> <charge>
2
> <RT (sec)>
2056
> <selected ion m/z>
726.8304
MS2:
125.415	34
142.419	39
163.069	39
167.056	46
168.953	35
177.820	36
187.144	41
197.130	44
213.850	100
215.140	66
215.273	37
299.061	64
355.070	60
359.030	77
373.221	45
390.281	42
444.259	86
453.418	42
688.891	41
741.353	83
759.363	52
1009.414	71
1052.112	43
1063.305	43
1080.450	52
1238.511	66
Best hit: ITASATC[Methylthio]GEEAPTR
Conf.: fairly high
Modified residues: methylthio (MMTS) blocking on C7 | Elemental formula: C57H97N17O23S2 | Theoretical neutral mass: 1451.6385 Da | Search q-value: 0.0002 | Protein match: Laminin subunit alpha-5 (Lama5, Q61001) | Species: Mus musculus | Residues whose order the peaks leave open: I1-T2, A3-C7, G8-E10, P12-R14
Interpreted peaks:
- a(2), 187.144
- b(2)-H2O, 197.130
- b(2), 215.140
- y(3), 373.221
- y(4), 444.259
- y(7)-H2O, 741.353
- y(7), 759.363
- b(10), 1009.414
- b(11), 1080.450
- y(12), 1238.511

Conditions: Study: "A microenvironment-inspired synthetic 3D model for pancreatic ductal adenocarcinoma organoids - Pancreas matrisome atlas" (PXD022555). The sample is from Mus musculus. Sample conditions: strain: C57BL/6; material: pancreas; health: normal; extract: extracellular matrix proteins. Digestion of the proteins employed trypsin. Instrument: Q Exactive HF-X.